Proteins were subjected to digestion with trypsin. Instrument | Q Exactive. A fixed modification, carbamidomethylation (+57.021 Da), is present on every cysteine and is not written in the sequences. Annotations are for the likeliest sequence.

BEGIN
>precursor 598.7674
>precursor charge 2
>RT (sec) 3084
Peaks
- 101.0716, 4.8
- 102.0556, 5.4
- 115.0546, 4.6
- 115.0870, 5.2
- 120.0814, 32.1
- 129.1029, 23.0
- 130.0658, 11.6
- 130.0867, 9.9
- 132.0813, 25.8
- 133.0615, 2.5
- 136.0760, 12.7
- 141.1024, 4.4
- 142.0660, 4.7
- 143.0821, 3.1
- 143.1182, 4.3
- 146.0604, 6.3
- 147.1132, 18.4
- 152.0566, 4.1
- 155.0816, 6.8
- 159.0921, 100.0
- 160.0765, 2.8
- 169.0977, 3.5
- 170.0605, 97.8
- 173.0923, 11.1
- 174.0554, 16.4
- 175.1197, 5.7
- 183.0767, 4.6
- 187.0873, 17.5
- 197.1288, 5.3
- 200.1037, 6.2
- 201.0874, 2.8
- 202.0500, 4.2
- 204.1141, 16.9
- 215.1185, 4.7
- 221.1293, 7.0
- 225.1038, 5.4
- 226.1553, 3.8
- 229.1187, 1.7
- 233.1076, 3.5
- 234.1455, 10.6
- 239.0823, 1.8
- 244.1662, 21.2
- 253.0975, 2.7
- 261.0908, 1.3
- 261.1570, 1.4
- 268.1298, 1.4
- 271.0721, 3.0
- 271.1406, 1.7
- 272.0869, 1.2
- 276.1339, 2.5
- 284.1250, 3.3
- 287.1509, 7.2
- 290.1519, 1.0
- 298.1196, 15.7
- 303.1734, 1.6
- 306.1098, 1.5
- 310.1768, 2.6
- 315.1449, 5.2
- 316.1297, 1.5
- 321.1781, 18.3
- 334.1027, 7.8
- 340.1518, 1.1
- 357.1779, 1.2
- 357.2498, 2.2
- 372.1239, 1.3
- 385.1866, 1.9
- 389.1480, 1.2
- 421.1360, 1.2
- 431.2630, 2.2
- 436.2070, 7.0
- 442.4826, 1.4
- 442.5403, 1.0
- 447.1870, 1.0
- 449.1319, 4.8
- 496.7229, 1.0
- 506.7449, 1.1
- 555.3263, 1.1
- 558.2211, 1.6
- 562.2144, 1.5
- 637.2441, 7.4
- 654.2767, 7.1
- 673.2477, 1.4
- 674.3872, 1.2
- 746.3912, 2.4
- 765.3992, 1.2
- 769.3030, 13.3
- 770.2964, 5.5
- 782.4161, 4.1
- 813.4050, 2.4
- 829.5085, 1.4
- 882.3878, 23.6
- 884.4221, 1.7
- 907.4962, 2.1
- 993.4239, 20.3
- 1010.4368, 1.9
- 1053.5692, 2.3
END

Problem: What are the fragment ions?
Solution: 101.0716: imm(Q), 129.1029: y1-H2O, 130.0867: y1-NH3, 147.1132: y1, 159.0921: imm(W), 234.1455: y2, 287.1509: a2, 298.1196: b2-NH3, 315.1449: b2, 321.1781: y3, 357.1779: int QLD, 421.1360: int W[+31.9898]DS, 436.2070: y4, 447.1870: int LDW[+31.9898], 449.1319: int DW[+31.9898]D, 496.7229: y8-H2O^2, 562.2144: int LDW[+31.9898]D, 637.2441: y5-NH3, 654.2767: y5, 769.3030: y6, 882.3878: y7, 993.4239: y8-NH3

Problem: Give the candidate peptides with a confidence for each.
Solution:
#1 WQLDW[+31.9898]DSSK (prob. 90%)

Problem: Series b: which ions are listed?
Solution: b2.

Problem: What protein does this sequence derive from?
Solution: Ig-like domain-containing protein (HMPREF9195_01375, A0AA87TGB8, Treponema medium), residues 1029 to 1037; it is shared, with other genes numbering 2.

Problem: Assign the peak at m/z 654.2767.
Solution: Ion: y5. m/z: 654.2767. Corresponds to the last 5 residues (WDSSK), charge 1+.